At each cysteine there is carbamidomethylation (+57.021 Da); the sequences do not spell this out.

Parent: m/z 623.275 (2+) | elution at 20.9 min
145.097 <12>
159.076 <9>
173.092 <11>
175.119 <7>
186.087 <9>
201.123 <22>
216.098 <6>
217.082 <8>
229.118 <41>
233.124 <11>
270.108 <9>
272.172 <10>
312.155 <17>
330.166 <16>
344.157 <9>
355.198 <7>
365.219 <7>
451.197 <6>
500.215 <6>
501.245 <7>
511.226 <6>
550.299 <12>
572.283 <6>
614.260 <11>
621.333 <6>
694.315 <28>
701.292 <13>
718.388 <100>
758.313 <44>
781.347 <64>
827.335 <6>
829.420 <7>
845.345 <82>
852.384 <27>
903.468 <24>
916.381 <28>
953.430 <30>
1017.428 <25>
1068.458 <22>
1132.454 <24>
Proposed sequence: IDTASGSYM(ox)ER
Assignment confidence: 99%
Molecular formula: C50H80N14O21S | Theoretical neutral mass: 1244.5343 Da | Explained intensity: 71% | Bonds covered: 9 of 10 | From protein: Elongation factor P (efp, A5FFT9) | Location: 175-185 | Organism: Flavobacterium johnsoniae | Neutral mass: 1244.535 Da
Ions assigned:
m/z 145.097: internal-TA-28
m/z 159.076: internal-AS
m/z 173.092: internal-TA
m/z 175.119: y1
m/z 201.123: a2
m/z 216.098: internal-ASG
m/z 217.082: internal-DT
m/z 229.118: b2
m/z 312.155: b3-18
m/z 330.166: b3
m/z 451.197: y3
m/z 500.215: y9-18^2
m/z 614.260: y4
m/z 694.315: y6-64
m/z 701.292: y5
m/z 758.313: y6
m/z 781.347: y7-64
m/z 827.335: y7-18
m/z 845.345: y7
m/z 852.384: y8-64
m/z 916.381: y8
m/z 953.430: y9-64
m/z 1017.428: y9
m/z 1068.458: y10-64
m/z 1132.454: y10

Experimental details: Sampled organism(s): Flavobacterium johnsoniae UW101. Recorded for this sample: strain: UW101; extract: SDS-PAGE gel bands, trypsin digest. Digestion protease: trypsin. Mass spectrometer used: Orbitrap Fusion Lumos.